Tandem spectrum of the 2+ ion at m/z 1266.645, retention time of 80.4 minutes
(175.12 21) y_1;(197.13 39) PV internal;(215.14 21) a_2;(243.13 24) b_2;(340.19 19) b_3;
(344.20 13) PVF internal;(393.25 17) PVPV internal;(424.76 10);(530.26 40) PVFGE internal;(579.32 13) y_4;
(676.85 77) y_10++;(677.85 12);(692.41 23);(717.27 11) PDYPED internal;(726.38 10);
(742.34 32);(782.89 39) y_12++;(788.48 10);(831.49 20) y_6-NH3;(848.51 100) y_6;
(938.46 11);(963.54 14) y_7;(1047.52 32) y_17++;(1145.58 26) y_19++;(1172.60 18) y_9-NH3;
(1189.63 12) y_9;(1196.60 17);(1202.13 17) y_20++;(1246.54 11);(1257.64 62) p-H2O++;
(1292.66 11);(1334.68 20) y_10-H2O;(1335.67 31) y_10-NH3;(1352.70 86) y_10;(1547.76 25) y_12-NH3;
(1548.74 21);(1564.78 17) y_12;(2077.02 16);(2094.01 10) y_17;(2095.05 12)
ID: ELPVPVFGEPDYPEDLRLQYR (prob. 99%)
PTMs: none
Elemental formula: C117H174N28O35
Matched intensity: 81%
Bond coverage: 11 of 20
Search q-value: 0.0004
Measured neutral mass: 2531.275 Da
Residues whose order the peaks leave open: P5-E9, P10-D11, P13-E14, L16-R17, L18-Y20

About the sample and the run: The origin of the sample is Hyphomicrobium sp. MC8b. The sample: strain: MC8b; material: cells; medium: mineral minimal medium; time: exponential phase; genome: PRJEB40967. Digestion was done with trypsin. The peptides were measured on Q Exactive HF.